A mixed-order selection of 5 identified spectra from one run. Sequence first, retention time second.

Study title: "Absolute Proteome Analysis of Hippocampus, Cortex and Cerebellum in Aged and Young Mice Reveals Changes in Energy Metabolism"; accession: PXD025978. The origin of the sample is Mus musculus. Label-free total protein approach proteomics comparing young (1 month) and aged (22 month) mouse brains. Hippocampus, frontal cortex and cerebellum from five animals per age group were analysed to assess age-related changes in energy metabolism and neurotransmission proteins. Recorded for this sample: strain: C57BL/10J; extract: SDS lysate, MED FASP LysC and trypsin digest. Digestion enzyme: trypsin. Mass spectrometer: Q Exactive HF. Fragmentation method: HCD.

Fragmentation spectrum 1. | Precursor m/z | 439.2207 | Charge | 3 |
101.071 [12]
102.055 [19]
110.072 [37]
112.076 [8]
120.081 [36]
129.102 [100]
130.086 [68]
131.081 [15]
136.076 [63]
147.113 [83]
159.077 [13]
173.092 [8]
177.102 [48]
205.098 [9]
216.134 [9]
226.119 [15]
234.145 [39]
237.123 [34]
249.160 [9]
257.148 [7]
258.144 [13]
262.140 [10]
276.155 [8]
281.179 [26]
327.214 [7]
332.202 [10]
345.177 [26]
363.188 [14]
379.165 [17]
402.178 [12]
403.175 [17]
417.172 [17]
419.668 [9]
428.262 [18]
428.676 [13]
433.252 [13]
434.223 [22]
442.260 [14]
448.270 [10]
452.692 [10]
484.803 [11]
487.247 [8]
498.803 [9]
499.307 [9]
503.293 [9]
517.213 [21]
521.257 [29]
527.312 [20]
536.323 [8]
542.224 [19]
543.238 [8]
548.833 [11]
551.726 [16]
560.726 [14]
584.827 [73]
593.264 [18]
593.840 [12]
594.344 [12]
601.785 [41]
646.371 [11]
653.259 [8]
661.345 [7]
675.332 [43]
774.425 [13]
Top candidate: LGRVYGQYCEK
P(correct): 0.99
Matched peaks:
101.071 [12] (Q immonium)
102.055 [19] (E immonium)
110.072 [37] (n/a)
112.076 [8] (n/a)
120.081 [36] (n/a)
129.102 [100] (y1-H2O)
130.086 [68] (y1-NH3)
131.081 [15] (n/a)
136.076 [63] (Y immonium)
147.113 [83] (y1)
159.077 [13] (n/a)
173.092 [8] (n/a)
177.102 [48] (n/a)
205.098 [9] (n/a)
216.134 [9] (n/a)
226.119 [15] (n/a)
234.145 [39] (n/a)
237.123 [34] (n/a)
249.160 [9] (n/a)
257.148 [7] (n/a)
258.144 [13] (y2-H2O)
262.140 [10] (n/a)
276.155 [8] (y2)
281.179 [26] (n/a)
327.214 [7] (b3)
332.202 [10] (n/a)
345.177 [26] (n/a)
363.188 [14] (n/a)
379.165 [17] (y3)
402.178 [12] (n/a)
403.175 [17] (n/a)
417.172 [17] (n/a)
419.668 [9] (n/a)
428.262 [18] (n/a)
428.676 [13] (n/a)
433.252 [13] (n/a)
434.223 [22] (n/a)
442.260 [14] (n/a)
448.270 [10] (n/a)
452.692 [10] (n/a)
484.803 [11] (n/a)
487.247 [8] (n/a)
498.803 [9] (n/a)
499.307 [9] (n/a)
503.293 [9] (n/a)
517.213 [21] (n/a)
521.257 [29] (n/a)
527.312 [20] (n/a)
536.323 [8] (n/a)
542.224 [19] (y4)
543.238 [8] (n/a)
548.833 [11] (n/a)
551.726 [16] (n/a)
560.726 [14] (n/a)
584.827 [73] (n/a)
593.264 [18] (n/a)
593.840 [12] (n/a)
594.344 [12] (n/a)
601.785 [41] (y10(2+))
646.371 [11] (b6)
653.259 [8] (y5-NH3)
661.345 [7] (n/a)
675.332 [43] (n/a)
774.425 [13] (b7)
Likely interfering peptide: TYHMYHAESISAESK [z=4] - y2 234.15, y3 363.19, b3 402.18, y4 434.22, y5 521.26
RT: 34.2 min

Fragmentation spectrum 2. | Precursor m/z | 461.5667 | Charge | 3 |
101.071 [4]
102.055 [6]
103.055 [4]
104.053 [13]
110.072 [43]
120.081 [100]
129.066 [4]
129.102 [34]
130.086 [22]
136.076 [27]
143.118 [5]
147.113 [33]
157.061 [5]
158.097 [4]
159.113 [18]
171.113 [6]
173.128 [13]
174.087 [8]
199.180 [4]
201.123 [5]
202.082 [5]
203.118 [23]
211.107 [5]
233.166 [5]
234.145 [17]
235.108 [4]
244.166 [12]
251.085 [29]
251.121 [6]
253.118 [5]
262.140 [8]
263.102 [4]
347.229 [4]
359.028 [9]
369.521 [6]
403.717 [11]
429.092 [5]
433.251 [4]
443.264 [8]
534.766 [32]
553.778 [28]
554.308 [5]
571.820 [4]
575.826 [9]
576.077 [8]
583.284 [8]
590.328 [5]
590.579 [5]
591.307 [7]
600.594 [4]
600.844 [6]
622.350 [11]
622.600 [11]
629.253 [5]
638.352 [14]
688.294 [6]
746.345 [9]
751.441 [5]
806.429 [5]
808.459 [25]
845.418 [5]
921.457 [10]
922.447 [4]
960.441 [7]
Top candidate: NSLFDFQRNNK
P(correct): 0.99
Matched peaks:
101.071 [4] (Q immonium)
102.055 [6] (n/a)
103.055 [4] (n/a)
104.053 [13] (n/a)
110.072 [43] (n/a)
120.081 [100] (F immonium)
129.066 [4] (n/a)
129.102 [34] (y1-H2O)
130.086 [22] (y1-NH3)
136.076 [27] (n/a)
143.118 [5] (n/a)
147.113 [33] (y1)
157.061 [5] (n/a)
158.097 [4] (n/a)
159.113 [18] (n/a)
171.113 [6] (n/a)
173.128 [13] (n/a)
174.087 [8] (a2)
199.180 [4] (n/a)
201.123 [5] (n/a)
202.082 [5] (b2)
203.118 [23] (n/a)
211.107 [5] (n/a)
233.166 [5] (n/a)
234.145 [17] (n/a)
235.108 [4] (n/a)
244.166 [12] (n/a)
251.085 [29] (n/a)
251.121 [6] (n/a)
253.118 [5] (n/a)
262.140 [8] (n/a)
263.102 [4] (n/a)
347.229 [4] (n/a)
359.028 [9] (n/a)
369.521 [6] (n/a)
403.717 [11] (y6(2+))
429.092 [5] (n/a)
433.251 [4] (n/a)
443.264 [8] (n/a)
534.766 [32] (y8(2+))
553.778 [28] (n/a)
554.308 [5] (n/a)
571.820 [4] (n/a)
575.826 [9] (n/a)
576.077 [8] (n/a)
583.284 [8] (n/a)
590.328 [5] (n/a)
590.579 [5] (n/a)
591.307 [7] (y9(2+))
600.594 [4] (n/a)
600.844 [6] (n/a)
622.350 [11] (n/a)
622.600 [11] (n/a)
629.253 [5] (n/a)
638.352 [14] (n/a)
688.294 [6] (n/a)
746.345 [9] (n/a)
751.441 [5] (n/a)
806.429 [5] (y6)
808.459 [25] (n/a)
845.418 [5] (n/a)
921.457 [10] (y7)
922.447 [4] (n/a)
960.441 [7] (n/a)
RT: 55.9 min

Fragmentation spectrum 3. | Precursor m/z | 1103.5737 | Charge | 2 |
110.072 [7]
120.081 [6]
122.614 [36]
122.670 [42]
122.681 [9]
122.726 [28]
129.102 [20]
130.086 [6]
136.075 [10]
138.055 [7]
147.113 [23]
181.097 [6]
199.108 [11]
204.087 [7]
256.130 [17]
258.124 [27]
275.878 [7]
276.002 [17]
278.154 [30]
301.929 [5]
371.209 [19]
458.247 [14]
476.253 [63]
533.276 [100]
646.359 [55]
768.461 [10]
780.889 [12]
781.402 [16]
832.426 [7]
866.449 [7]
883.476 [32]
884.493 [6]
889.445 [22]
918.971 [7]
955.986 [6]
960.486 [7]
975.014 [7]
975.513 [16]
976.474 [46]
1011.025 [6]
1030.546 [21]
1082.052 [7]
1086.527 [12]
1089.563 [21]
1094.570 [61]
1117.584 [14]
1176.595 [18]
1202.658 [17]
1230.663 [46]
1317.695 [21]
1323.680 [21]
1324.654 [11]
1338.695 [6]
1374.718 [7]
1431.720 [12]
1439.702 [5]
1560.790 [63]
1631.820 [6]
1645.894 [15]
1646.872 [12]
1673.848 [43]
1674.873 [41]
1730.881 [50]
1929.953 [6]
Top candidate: WAILQRDFSISGGELGPTMK
P(correct): 0.98
Matched peaks:
110.072 [7] (n/a)
120.081 [6] (F immonium)
122.614 [36] (n/a)
122.670 [42] (n/a)
122.681 [9] (n/a)
122.726 [28] (n/a)
129.102 [20] (y1-H2O)
130.086 [6] (y1-NH3)
136.075 [10] (n/a)
138.055 [7] (n/a)
147.113 [23] (y1)
181.097 [6] (int. PT-H2O)
199.108 [11] (int. PT)
204.087 [7] (n/a)
256.130 [17] (int. GPT)
258.124 [27] (b2)
275.878 [7] (n/a)
276.002 [17] (n/a)
278.154 [30] (y2)
301.929 [5] (n/a)
371.209 [19] (b3)
458.247 [14] (y4-H2O)
476.253 [63] (y4)
533.276 [100] (y5)
646.359 [55] (y6)
768.461 [10] (b6)
780.889 [12] (b14(2+))
781.402 [16] (n/a)
832.426 [7] (y8)
866.449 [7] (b7-NH3)
883.476 [32] (b7)
884.493 [6] (n/a)
889.445 [22] (y9)
918.971 [7] (n/a)
955.986 [6] (b18-H2O(2+))
960.486 [7] (n/a)
975.014 [7] (y18(2+))
975.513 [16] (y18(2+)+i)
976.474 [46] (y10)
1011.025 [6] (n/a)
1030.546 [21] (b8)
1082.052 [7] (n/a)
1086.527 [12] (n/a)
1089.563 [21] (y11)
1094.570 [61] (precursor-H2O(2+))
1117.584 [14] (b9)
1176.595 [18] (y12)
1202.658 [17] (n/a)
1230.663 [46] (b10)
1317.695 [21] (b11)
1323.680 [21] (n/a)
1324.654 [11] (n/a)
1338.695 [6] (n/a)
1374.718 [7] (b12)
1431.720 [12] (n/a)
1439.702 [5] (n/a)
1560.790 [63] (b14)
1631.820 [6] (n/a)
1645.894 [15] (n/a)
1646.872 [12] (n/a)
1673.848 [43] (b15)
1674.873 [41] (n/a)
1730.881 [50] (b16)
1929.953 [6] (n/a)
RT: 96.4 min

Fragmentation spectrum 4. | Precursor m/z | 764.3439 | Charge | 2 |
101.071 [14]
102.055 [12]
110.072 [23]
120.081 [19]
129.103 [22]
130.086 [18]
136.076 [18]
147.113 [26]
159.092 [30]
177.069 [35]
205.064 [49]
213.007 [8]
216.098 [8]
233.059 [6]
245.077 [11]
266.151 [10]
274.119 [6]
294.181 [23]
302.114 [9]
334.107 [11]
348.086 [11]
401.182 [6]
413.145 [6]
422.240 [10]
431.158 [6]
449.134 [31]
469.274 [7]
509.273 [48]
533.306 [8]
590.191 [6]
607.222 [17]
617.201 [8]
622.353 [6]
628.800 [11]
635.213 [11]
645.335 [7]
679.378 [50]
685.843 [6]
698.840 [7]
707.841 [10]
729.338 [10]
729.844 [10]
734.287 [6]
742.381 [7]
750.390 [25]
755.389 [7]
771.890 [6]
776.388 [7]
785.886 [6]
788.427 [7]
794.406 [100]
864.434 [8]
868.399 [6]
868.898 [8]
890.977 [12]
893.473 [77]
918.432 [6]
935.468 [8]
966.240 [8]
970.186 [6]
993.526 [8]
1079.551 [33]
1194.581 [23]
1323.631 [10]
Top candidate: TCEDWVDGISQFK
P(correct): 0.99
Matched peaks:
101.071 [14] (Q immonium)
102.055 [12] (E immonium)
110.072 [23] (n/a)
120.081 [19] (F immonium)
129.103 [22] (y1-H2O)
130.086 [18] (y1-NH3)
136.076 [18] (n/a)
147.113 [26] (y1)
159.092 [30] (W immonium)
177.069 [35] (a2)
205.064 [49] (b2)
213.007 [8] (n/a)
216.098 [8] (int. SQ)
233.059 [6] (int. CE)
245.077 [11] (int. ED)
266.151 [10] (n/a)
274.119 [6] (int. DW-CO)
294.181 [23] (y2)
302.114 [9] (int. DW)
334.107 [11] (b3)
348.086 [11] (int. CED)
401.182 [6] (int. DWV)
413.145 [6] (int. EDW-H2O)
422.240 [10] (y3)
431.158 [6] (int. EDW)
449.134 [31] (b4)
469.274 [7] (n/a)
509.273 [48] (y4)
533.306 [8] (n/a)
590.191 [6] (n/a)
607.222 [17] (a5)
617.201 [8] (b5-H2O)
622.353 [6] (y5)
628.800 [11] (n/a)
635.213 [11] (b5)
645.335 [7] (n/a)
679.378 [50] (y6)
685.843 [6] (n/a)
698.840 [7] (n/a)
707.841 [10] (n/a)
729.338 [10] (n/a)
729.844 [10] (n/a)
734.287 [6] (b6)
742.381 [7] (n/a)
750.390 [25] (n/a)
755.389 [7] (n/a)
771.890 [6] (n/a)
776.388 [7] (y7-H2O)
785.886 [6] (n/a)
788.427 [7] (n/a)
794.406 [100] (y7)
864.434 [8] (n/a)
868.399 [6] (n/a)
868.898 [8] (n/a)
890.977 [12] (n/a)
893.473 [77] (y8)
918.432 [6] (n/a)
935.468 [8] (n/a)
966.240 [8] (n/a)
970.186 [6] (n/a)
993.526 [8] (n/a)
1079.551 [33] (y9)
1194.581 [23] (y10)
1323.631 [10] (y11)
RT: 89.9 min

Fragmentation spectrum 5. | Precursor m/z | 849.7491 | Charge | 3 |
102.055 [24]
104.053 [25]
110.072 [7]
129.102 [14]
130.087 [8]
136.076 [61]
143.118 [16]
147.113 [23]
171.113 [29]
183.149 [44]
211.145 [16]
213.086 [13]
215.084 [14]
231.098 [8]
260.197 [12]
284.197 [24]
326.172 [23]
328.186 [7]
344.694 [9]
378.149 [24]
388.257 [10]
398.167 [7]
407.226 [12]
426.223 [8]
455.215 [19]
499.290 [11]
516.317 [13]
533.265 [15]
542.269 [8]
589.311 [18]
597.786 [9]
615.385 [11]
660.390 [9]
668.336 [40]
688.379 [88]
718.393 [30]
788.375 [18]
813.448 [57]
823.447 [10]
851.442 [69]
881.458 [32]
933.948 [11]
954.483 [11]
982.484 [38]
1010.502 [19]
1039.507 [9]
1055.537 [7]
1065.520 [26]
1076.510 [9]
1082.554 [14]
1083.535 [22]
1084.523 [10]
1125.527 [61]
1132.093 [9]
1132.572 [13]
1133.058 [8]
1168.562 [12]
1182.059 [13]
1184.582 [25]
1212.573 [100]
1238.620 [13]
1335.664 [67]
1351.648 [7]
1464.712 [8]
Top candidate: RGFEVVYMTEPIDEYCVQQLK
P(correct): 0.99
Matched peaks:
102.055 [24] (E immonium)
104.053 [25] (M immonium)
110.072 [7] (n/a)
129.102 [14] (y1-H2O)
130.087 [8] (y1-NH3)
136.076 [61] (Y immonium)
143.118 [16] (n/a)
147.113 [23] (y1)
171.113 [29] (n/a)
183.149 [44] (int. PI-CO)
211.145 [16] (int. PI)
213.086 [13] (int. TE-H2O)
215.084 [14] (n/a)
231.098 [8] (int. TE)
260.197 [12] (y2)
284.197 [24] (n/a)
326.172 [23] (int. PID)
328.186 [7] (int. EVV)
344.694 [9] (b6(2+))
378.149 [24] (n/a)
388.257 [10] (y3)
398.167 [7] (n/a)
407.226 [12] (n/a)
426.223 [8] (b7(2+))
455.215 [19] (int. EPID)
499.290 [11] (y4-NH3)
516.317 [13] (y4)
533.265 [15] (b9-H2O(2+))
542.269 [8] (b9(2+))
589.311 [18] (b5)
597.786 [9] (b10-H2O(2+))
615.385 [11] (y5)
660.390 [9] (n/a)
668.336 [40] (y11(2+))
688.379 [88] (b6)
718.393 [30] (y6)
788.375 [18] (n/a)
813.448 [57] (n/a)
823.447 [10] (a7)
851.442 [69] (b7)
881.458 [32] (y7)
933.948 [11] (n/a)
954.483 [11] (a8)
982.484 [38] (b8)
1010.502 [19] (y8)
1039.507 [9] (n/a)
1055.537 [7] (a9)
1065.520 [26] (b9-H2O)
1076.510 [9] (n/a)
1082.554 [14] (n/a)
1083.535 [22] (b9)
1084.523 [10] (n/a)
1125.527 [61] (y9)
1132.093 [9] (n/a)
1132.572 [13] (n/a)
1133.058 [8] (n/a)
1168.562 [12] (n/a)
1182.059 [13] (n/a)
1184.582 [25] (a10)
1212.573 [100] (b10)
1238.620 [13] (y10)
1335.664 [67] (y11)
1351.648 [7] (n/a)
1464.712 [8] (y12)
RT: 103.0 min